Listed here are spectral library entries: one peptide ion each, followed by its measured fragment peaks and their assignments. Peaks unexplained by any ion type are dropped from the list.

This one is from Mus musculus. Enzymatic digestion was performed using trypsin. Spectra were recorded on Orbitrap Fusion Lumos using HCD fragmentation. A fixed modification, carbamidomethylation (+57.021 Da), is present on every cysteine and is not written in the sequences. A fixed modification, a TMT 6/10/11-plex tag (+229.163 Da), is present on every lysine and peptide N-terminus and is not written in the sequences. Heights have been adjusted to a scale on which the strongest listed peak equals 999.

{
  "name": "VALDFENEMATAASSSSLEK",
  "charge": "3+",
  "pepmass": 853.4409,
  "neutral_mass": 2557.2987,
  "ions": {"120.08": [105, "imm. F"], "155.08": [45, "internal-AT-H2O"], "173.09": [71, "internal-AT"], "201.12": [65, "internal-SL"], "216.10": [87, "internal-EN-CO"], "226.08": [185, "internal-EN-H2O"], "230.17": [999, "tag ion"], "244.09": [229, "internal-EN"], "277.12": [78, "internal-FE"], "329.24": [124, "b1"], "376.28": [403, "y1"], "391.16": [55, "internal-FEN"], "400.28": [122, "b2"], "505.32": [322, "y2"], "513.36": [160, "b3"], "618.40": [123, "y3"], "628.39": [759, "b4"], "705.43": [168, "y4"], "774.46": [44, "y5-H2O"], "775.46": [506, "b5"], "792.47": [191, "y5"], "876.50": [71, "a6"], "879.50": [135, "y6"], "904.50": [553, "b6"], "966.53": [183, "y7"], "990.55": [54, "a7"], "1018.54": [286, "b7"], "1037.57": [114, "y8"], "1108.61": [62, "y9"], "1119.59": [75, "a8"], "1147.58": [489, "b8"]}
}
Probability correct: 99%

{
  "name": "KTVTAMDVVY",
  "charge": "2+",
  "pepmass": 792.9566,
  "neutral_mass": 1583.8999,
  "ions": {"182.08": [22, "y1"], "230.17": [55, "tag ion"], "247.07": [12, "internal-MD"], "281.15": [12, "y2"], "471.31": [15, "b5-H2O(2+)"], "480.32": [146, "b5(2+)"], "545.84": [56, "b6(2+)"], "587.43": [31, "b1"], "594.35": [19, "b7-H2O(2+)"], "603.35": [999, "b7(2+)"], "652.89": [42, "b8(2+)"], "688.47": [30, "b2"], "759.55": [14, "a3"], "787.54": [24, "b3"], "888.59": [30, "b4"], "931.63": [11, "a5"], "959.63": [33, "b5"], "1090.67": [18, "b6"], "1205.69": [168, "b7"]}
}
Probability correct: 99%

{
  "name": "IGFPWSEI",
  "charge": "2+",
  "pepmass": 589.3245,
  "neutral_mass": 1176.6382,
  "ions": {"120.08": [36, "imm. F"], "132.10": [44, "y1"], "159.09": [51, "imm. W"], "189.09": [104, "internal-SE-CO"], "199.07": [27, "internal-SE-H2O"], "217.08": [112, "internal-SE"], "230.17": [489, "tag ion"], "243.13": [140, "y2-H2O"], "256.14": [39, "internal-PW-CO"], "284.14": [68, "internal-PW"], "315.26": [93, "a1"], "343.25": [137, "b1"], "400.28": [334, "b2"], "519.35": [362, "a3"], "547.34": [999, "b3"], "644.40": [46, "b4"], "802.48": [135, "a5"], "830.48": [68, "b5"], "889.51": [27, "a6"], "899.49": [58, "b6-H2O"], "917.51": [49, "b6"]}
}
Probability correct: 99%

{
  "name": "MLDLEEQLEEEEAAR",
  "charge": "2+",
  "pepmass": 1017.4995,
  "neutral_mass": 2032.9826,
  "ions": {"158.09": [94, "y1-NH3"], "175.12": [286, "y1"], "229.13": [86, "y2-NH3"], "230.17": [999, "tag ion"], "241.08": [225, "internal-EE-H2O"], "243.13": [112, "internal-LE"], "258.11": [89, "internal-EQ"], "259.09": [88, "internal-EE"], "317.19": [274, "y3"], "333.22": [303, "a1"], "361.21": [447, "b1"], "446.23": [170, "y4"], "474.29": [112, "b2"], "575.28": [199, "y5"], "589.32": [810, "b3"], "702.40": [197, "b4"], "704.32": [126, "y6"], "803.45": [80, "a5"], "831.45": [360, "b5"], "833.36": [78, "y7"], "960.49": [215, "b6"], "1074.50": [71, "y9"], "1088.55": [308, "b7"], "1203.55": [170, "y10"], "1445.68": [320, "y12"], "1560.69": [99, "y13"]}
}
Probability correct: 99%